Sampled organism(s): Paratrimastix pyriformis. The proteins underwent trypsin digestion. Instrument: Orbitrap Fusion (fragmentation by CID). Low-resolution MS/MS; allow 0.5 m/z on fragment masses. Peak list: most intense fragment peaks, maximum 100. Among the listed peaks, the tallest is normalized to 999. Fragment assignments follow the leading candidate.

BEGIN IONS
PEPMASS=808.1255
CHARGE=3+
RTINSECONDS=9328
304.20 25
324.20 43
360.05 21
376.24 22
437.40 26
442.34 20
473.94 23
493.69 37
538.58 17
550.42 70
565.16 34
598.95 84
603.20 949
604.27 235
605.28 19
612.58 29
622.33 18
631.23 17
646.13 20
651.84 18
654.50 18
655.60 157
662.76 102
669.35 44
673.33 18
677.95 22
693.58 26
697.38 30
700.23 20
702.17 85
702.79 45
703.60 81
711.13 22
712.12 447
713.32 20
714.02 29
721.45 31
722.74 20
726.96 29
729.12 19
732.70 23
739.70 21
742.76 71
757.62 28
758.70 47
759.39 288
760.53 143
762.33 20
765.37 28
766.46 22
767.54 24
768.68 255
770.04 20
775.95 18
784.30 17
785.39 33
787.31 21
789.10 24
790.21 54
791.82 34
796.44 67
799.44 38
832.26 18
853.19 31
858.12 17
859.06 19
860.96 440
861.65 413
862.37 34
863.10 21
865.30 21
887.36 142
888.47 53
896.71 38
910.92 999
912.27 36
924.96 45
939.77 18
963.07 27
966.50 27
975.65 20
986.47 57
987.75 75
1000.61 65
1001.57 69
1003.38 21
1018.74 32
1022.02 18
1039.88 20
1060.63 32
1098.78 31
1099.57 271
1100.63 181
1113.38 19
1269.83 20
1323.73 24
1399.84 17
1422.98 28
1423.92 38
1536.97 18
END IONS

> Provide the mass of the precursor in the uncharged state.
2421.355 Da, obtained as 3 × (m/z − 1.00728).

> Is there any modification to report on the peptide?
Yes, it carries a TMT 6/10/11-plex tag on the N-terminus.

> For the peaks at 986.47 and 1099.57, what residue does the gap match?
A difference of 113.10 is observed; it matches leucine or isoleucine (L/I), residue mass 113.08.

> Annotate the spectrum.
304.20,y2 +ER
603.20,y5 +PMA
702.17,y6 +V
759.39,y7 +G
887.36,y8 +Q
1000.61,y9 +L
1323.73,y12 +PLI
662.76,y12(2+)
986.47,b7
1099.57,b8 +L
598.95,b9(2+) +P
655.60,b10(2+) +L
712.12,b11(2+) +I
768.68,b12(2+) +L
860.96,b14(2+) +QG
910.92,b15(2+) +V
604.27,y5 iso1
760.53,y7 iso1
888.47,y8 iso1
1100.63,b8 iso1

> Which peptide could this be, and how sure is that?
(+229.16)-TAIENVELPLILQGVPMAER 99%